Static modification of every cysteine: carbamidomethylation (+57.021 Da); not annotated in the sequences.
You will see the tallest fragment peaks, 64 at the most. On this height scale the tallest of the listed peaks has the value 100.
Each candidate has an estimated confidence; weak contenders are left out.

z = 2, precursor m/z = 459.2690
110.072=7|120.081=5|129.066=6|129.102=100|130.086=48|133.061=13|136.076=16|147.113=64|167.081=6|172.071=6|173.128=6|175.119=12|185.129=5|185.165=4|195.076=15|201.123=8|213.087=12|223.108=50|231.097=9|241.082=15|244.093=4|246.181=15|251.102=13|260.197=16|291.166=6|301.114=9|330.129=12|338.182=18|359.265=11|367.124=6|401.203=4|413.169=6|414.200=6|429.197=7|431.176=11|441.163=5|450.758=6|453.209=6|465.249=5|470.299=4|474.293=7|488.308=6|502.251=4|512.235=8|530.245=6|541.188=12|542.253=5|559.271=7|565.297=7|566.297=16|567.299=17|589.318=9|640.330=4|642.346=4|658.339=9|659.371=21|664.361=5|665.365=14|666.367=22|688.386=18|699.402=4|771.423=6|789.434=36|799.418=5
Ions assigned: 147.113 = y1, 260.197 = y2, 359.265 = y3, 474.293 = y4, 589.318 = y5, 688.386 = y6, 789.434 = y7, 559.271 = b5, 658.339 = b6, 771.423 = b7, 129.102 = y1-H2O, 130.086 = y1-NH3, 640.330 = b6-H2O, 450.758 = p-NH3^2, 330.129 = internal VDD, 429.197 = internal VDDV, 431.176 = internal TVDD
Proposed peptide: KTVDDVIK
Est. probability: 99%
Could also be: none in contention
PTMs: none; Chemical formula: C40H72N10O14; Calculated monoisotopic mass: 916.5229 Da; Precursor error: +0.5 ppm; Bonds covered: 7 of 7; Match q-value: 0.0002; Measured neutral mass: 916.523 Da

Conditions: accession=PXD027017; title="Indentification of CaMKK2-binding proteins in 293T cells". The sample comes from Homo sapiens. The peptides come from proteins digested with trypsin. Mass spectrometer Q Exactive, fragmentation HCD.